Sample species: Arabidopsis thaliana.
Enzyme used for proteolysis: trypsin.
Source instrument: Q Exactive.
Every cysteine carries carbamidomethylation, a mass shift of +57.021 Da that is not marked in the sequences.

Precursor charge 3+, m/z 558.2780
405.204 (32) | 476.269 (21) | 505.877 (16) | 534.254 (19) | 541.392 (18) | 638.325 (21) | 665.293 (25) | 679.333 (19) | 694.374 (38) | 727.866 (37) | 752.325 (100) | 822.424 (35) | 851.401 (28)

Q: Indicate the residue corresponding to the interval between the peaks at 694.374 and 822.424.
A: Observed 128.050, residue mass 128.059, matched to glutamine (Q).

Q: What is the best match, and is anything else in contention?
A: FAPHIQQVSMESNGK
Probability: 99%

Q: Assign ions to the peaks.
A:
405.204: y4
534.254: y5
665.293: y6
679.333: y12++
694.374: b6
727.866: y13++
752.325: y7
822.424: b7
851.401: y8

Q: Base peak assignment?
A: m/z 752.325 = y7; the last 7 residues (SMESNGK), charge 1+.